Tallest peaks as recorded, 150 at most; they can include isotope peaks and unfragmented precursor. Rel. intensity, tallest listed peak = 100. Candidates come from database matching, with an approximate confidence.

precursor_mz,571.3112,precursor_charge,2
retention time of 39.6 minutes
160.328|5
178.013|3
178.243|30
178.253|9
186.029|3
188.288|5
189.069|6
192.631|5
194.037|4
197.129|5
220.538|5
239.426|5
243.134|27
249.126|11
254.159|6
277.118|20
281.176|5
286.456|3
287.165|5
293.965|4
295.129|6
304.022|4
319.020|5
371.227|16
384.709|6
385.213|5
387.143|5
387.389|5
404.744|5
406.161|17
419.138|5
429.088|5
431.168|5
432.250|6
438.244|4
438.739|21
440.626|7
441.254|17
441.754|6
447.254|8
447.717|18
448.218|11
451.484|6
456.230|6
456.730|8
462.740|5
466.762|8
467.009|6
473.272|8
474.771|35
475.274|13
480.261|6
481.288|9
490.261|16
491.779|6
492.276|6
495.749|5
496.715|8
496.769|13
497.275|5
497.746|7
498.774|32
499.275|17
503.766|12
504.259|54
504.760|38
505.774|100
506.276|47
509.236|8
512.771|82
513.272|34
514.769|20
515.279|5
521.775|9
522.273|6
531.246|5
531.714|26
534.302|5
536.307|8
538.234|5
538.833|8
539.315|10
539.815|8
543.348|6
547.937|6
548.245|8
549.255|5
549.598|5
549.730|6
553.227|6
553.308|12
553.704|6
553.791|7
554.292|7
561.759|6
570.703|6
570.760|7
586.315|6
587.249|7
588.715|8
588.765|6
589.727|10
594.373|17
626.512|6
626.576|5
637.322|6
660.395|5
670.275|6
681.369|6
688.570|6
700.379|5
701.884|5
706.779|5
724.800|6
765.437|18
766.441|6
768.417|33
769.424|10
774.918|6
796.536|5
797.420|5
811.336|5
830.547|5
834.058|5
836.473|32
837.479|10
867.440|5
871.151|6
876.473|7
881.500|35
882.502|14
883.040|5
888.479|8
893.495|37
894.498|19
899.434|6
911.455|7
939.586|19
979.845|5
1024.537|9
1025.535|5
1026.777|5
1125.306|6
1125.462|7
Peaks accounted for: 249.126 is y(2) +MV, 548.245 is y(6), 514.769 is y(10)++, 481.288 is b(4), 594.373 is b(5) +I, 765.437 is b(7) +GN, 836.473 is b(8) +A, 893.495 is b(9) +G, 447.254 is b(9)++, 1024.537 is b(10) +M, 512.771 is b(10)++, 876.473 is b(9)-NH3, 438.244 is b(9)-H2O++, 438.739 is b(9)-NH3++, 503.766 is b(10)-H2O++, 504.259 is b(10)-NH3++, 441.254 is internal-RNIG, 504.760 is b(10)-NH3++ isotope, 513.272 is b(10)++ isotope, 766.441 is b(7) isotope, 837.479 is b(8) isotope, 894.498 is b(9) isotope, 1025.535 is b(10) isotope
Top hit: LPRNIGNAGMV
How sure: 99%
Not ruled out: none found
Modifications: none
Bonds covered: 7 of 10
Protein: Inositol 1,4,5-triphosphate receptor associated 2 (IRAG2, Q12912)
Location: 379-389
Order not shown by the fragments: P2-N4, G6-N7

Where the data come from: The origin of the sample is Homo sapiens. The sample: material: CD34-enriched hematopoietic progenitor cells from mobilized blood; clinical group: benign (no hematological malignancy); extract: HLA class I peptides (W6/32 immunoaffinity); method: nano-LC-MS/MS, Orbitrap Fusion Lumos, CID, positive. Sample preparation did not include digestion with a protease. Fragmented using CID.